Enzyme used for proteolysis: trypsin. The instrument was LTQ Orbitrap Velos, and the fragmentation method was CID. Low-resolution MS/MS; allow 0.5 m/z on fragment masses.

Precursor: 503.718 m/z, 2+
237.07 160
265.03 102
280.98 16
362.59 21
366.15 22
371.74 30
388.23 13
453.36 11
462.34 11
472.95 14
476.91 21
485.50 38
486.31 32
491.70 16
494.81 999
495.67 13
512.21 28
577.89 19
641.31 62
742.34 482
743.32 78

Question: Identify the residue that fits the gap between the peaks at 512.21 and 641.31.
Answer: A gap of 129.10 fits glutamate (E), residue mass 129.04.

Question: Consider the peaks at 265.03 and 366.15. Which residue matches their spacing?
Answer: Measured gap 101.12 versus residue mass 101.05: a match to threonine (T).

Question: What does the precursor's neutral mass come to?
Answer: Mass (neutral) 1005.421 Da, computed as (m/z − 1.00728) × 2.

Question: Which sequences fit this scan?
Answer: TYTEC(pam)YR
Match probability: 99%

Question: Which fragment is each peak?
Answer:
y3: 512.21
y4: 641.31
y5: 742.34
y5++: 371.74
b2: 265.03
b3: 366.15
a2: 237.07
p-H2O++: 494.81
y5 isotope: 743.32

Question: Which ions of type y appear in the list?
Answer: y3, y4 and y5.